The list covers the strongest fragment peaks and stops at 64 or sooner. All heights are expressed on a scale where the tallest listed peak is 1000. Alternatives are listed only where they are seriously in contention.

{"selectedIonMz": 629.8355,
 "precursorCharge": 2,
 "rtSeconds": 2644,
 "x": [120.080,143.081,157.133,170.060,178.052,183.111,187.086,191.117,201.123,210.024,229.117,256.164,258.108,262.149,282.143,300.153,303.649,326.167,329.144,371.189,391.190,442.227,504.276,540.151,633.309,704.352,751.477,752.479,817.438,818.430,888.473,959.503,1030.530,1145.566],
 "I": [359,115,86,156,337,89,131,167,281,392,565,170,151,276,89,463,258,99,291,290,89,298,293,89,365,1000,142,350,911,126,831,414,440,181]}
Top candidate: IDAAALAELESR
Estimated confidence: 99%
PTMs: none
Monoisotopic mass: 1257.6565 Da
Error: -0.0 ppm
Matched intensity: 69%
Backbone bonds with an ion: 10 of 11
Observed mass: 1257.656 Da
What each peak is:
  262.149 y2+
  391.190 y3+
  504.276 y4+
  633.309 y5+
  704.352 y6+
  817.438 y7+
  888.473 y8+
  959.503 y9+
  1145.566 y11+
  229.117 b2+
  300.153 b3+
  371.189 b4+
  442.227 b5+
  282.143 b3-H2O+
  201.123 a2+
  143.081 int(AA)
  256.164 int(AAL)
  258.108 int(DAA)
  329.144 int(DAAA)

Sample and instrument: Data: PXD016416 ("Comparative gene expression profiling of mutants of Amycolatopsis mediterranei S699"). Biological source: Amycolatopsis mediterranei S699. Sample conditions: material: cells. Proteolysis was carried out with trypsin. Instrument for these spectra: Q Exactive.